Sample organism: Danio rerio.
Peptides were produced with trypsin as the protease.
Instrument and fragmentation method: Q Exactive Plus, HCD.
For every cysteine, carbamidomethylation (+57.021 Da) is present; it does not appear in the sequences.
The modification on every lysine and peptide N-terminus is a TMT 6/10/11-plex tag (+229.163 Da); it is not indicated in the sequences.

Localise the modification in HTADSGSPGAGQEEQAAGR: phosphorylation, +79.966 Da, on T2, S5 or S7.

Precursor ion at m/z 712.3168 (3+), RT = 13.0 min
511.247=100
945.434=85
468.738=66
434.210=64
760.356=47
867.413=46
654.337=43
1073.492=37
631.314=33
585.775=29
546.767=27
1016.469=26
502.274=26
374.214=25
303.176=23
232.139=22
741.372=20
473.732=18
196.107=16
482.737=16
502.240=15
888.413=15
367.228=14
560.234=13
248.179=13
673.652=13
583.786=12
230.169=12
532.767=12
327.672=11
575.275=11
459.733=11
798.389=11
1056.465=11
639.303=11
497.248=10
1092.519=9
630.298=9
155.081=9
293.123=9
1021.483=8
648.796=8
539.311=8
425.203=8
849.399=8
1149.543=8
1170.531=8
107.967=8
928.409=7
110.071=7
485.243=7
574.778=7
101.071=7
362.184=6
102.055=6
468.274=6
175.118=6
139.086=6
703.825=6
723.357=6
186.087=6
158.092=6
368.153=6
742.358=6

The site of modification is S7; the peptide is HTADSGS[Phospho]PGAGQEEQAAGR. What is seen for b5 at 741.372 and b6 at 798.389 fits S7 and does not fit S5. Placement on S7 fits b4(2+) at 327.672, b4 at 654.337 and b5 at 741.372; placement on T2 does not.

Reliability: 99%
Ions assigned:
mz,ion
511.247,b9-98(2+)
945.434,y9
434.210,b7-98(2+)
760.356,y7
867.413,b7-98
654.337,b4
1073.492,y11
631.314,y6
585.775,y12(2+)
546.767,b10-98(2+)
1016.469,y10
502.274,y5
374.214,y4
303.176,y3
232.139,y2
741.372,b5
482.737,b8-98(2+)
888.413,y8
367.228,b1
560.234,b9(2+)
230.169,intact tag
327.672,b4(2+)
575.275,b11-98(2+)
798.389,b6
1056.465,y11-17
639.303,b12-98(2+)
1092.519,b10-98
155.081,int PG
1021.483,b9-98
648.796,y14-98(2+)
539.311,b3
1149.543,b11-98
928.409,y9-17
110.071,Imm-H
485.243,y5-17
101.071,Imm-Q
362.184,b5-18(2+)
102.055,Imm-E
468.274,b2
175.118,y1
703.825,b13-98(2+)
723.357,b5-18
186.087,int GQ
158.092,y1-17